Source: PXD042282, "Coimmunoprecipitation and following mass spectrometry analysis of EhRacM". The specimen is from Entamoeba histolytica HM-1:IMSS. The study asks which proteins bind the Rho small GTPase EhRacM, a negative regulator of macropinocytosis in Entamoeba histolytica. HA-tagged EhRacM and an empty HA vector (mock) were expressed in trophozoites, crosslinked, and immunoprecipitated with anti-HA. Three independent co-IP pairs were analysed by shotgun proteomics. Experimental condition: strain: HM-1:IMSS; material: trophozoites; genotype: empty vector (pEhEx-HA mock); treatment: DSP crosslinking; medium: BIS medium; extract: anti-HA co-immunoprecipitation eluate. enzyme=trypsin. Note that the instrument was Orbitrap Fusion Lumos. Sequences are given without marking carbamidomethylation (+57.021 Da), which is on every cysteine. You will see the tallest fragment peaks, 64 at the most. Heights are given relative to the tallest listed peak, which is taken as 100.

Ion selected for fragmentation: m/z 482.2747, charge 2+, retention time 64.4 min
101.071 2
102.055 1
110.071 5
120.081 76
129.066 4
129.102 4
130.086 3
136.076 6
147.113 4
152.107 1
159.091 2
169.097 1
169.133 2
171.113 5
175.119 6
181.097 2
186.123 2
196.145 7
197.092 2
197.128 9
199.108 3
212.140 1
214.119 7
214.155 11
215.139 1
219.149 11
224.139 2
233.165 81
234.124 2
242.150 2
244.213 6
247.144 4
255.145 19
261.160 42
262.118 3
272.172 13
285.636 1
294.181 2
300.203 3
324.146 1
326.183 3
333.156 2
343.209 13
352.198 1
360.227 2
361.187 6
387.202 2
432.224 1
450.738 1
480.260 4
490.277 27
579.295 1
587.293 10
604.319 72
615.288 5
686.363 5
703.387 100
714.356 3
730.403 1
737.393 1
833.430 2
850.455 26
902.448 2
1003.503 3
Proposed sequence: LFVNFAPR, near certain
Modifications: none
Calculated monoisotopic mass: 962.5338 Da
Precursor mass error: +1.1 ppm
Explained intensity: 82%
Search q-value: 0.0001
Species: Entamoeba histolytica
Precursor neutral mass: 962.535 Da
Annotation:
120.081: Imm-F
169.097: int AP
175.119: y1+
186.123: int VN-CO
214.119: int VN
219.149: int FV-CO
233.165: a2+
234.124: int NF-CO
247.144: int FV
255.145: y2-NH3+
261.160: b2+
262.118: int NF
272.172: y2+
326.183: y3-NH3+
333.156: int NFA
343.209: y3+
352.198: y6++
360.227: b3+
361.187: int FVN
432.224: int VNFA
490.277: y4+
587.293: y5-NH3+
604.319: y5+
686.363: y6-NH3+
703.387: y6+
833.430: y7-NH3+
850.455: y7+